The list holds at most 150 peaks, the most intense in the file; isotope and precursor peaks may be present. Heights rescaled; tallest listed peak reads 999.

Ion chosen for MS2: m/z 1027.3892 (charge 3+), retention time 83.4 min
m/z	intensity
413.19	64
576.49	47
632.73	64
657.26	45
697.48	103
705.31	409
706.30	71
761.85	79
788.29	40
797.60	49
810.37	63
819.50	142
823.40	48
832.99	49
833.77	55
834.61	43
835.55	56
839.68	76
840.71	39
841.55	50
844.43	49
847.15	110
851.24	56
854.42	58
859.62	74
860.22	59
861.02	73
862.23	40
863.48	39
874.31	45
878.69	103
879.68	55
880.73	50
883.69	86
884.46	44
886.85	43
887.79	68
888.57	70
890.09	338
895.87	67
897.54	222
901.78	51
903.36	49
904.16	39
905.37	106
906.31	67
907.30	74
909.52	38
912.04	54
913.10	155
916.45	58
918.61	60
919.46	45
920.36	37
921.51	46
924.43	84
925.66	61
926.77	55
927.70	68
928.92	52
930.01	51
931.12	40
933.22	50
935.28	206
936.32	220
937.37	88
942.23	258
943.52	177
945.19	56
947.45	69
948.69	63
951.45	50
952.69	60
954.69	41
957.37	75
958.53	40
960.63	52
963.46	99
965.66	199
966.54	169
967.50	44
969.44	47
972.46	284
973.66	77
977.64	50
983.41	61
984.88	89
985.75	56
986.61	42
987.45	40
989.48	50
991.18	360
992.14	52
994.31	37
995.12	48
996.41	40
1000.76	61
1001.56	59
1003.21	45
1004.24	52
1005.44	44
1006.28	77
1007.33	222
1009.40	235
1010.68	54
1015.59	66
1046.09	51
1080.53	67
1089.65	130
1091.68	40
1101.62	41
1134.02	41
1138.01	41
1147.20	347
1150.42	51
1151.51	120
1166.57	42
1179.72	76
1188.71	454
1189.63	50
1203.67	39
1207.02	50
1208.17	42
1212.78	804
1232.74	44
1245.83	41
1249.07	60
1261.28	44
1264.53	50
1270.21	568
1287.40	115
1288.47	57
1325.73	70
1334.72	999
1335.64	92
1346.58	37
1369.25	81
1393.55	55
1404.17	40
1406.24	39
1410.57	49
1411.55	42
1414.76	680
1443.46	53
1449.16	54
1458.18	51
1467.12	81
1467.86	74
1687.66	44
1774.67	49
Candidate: IC[Carbamidomethyl]RC[Carbamidomethyl]DPGYELEEDGVHC[Carbamidomethyl]SDMDEC[Carbamidomethyl]SF
Probability correct: 99%
Alternative assignments: none found
Mods: carbamidomethylation on C2, carbamidomethylation on C4, carbamidomethylation on C17 and carbamidomethylation on C23
Chemical formula: C123H182N34O49S5
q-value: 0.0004
Order not shown by the fragments: I1-D5, P6-E9, E12-D13, G14-V15, C17-S18, S24-F25
Assignments: 657.26 y5, 788.29 y6, 903.36 y7, 1150.42 y9, 1287.40 y10, 1443.46 y12, 1687.66 y14, 965.66 y16²⁺, 1188.71 y20²⁺, 705.31 b5, 1151.51 b9, 1264.53 b10, 1393.55 b11, 697.48 b11²⁺, 819.50 b13²⁺, 897.54 b15²⁺, 1089.65 b18²⁺, 1147.20 b19²⁺, 1212.78 b20²⁺, 1270.21 b21²⁺, 847.15 b21³⁺, 1334.72 b22²⁺, 890.09 b22³⁺, 1414.76 b23²⁺, 943.52 b23³⁺, 972.46 b24³⁺ or y8-H2O, 706.30 b5 13C, 1288.47 y10 13C

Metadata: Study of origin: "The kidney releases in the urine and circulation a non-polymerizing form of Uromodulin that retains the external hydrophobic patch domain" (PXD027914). Organism of origin: Homo sapiens. Protein digestion was performed with chymotrypsin. Precursor fragmentation: CID. Fragment tolerance: 0.5 m/z.